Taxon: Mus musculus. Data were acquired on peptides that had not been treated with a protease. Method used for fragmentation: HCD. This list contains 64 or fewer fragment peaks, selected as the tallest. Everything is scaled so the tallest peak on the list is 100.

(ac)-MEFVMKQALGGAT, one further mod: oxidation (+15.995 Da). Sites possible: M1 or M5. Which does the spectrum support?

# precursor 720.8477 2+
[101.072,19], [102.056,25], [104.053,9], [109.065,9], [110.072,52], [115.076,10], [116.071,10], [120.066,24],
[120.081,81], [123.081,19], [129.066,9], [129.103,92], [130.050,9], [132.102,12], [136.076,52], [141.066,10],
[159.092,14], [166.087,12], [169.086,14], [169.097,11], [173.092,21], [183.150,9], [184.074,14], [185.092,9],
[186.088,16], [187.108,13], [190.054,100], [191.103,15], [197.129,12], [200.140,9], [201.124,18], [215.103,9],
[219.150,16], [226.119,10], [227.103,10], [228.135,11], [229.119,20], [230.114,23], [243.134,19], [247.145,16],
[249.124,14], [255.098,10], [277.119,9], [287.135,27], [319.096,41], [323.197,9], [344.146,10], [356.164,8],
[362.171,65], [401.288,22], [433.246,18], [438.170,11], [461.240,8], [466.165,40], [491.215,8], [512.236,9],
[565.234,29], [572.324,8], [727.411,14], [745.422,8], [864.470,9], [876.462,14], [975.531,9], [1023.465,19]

The modification lies on M1, hence (ac)-M(ox)EFVMKQALGGAT. The fragment evidence, b(1) at 190.054, b(2) at 319.096 and b(3) at 466.165, agrees with M1 but not with M5.

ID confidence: 0.99
Marked peaks: Q immonium 101.072, y(1)-H2O 102.056, M immonium 104.053, y(1) 120.066, F immonium 120.081, internal-GA 129.066, y(2)-H2O 173.092, internal-GGA 186.088, b(1) 190.054, y(2) 191.103, internal-FV-CO 219.150, internal-LGG 228.135, y(3)-H2O 230.114, internal-FV 247.145, internal-EF-CO 249.124, b(2)-CH4SO 255.098, internal-EF 277.119, y(4)-H2O 287.135, b(2) 319.096, a(3) 438.170, b(3) 466.165, b(8)^2+ 512.236, b(4) 565.234, y(8)-H2O 727.411, y(8) 745.422, y(9) 876.462, y(10) 975.531, b(8) 1023.465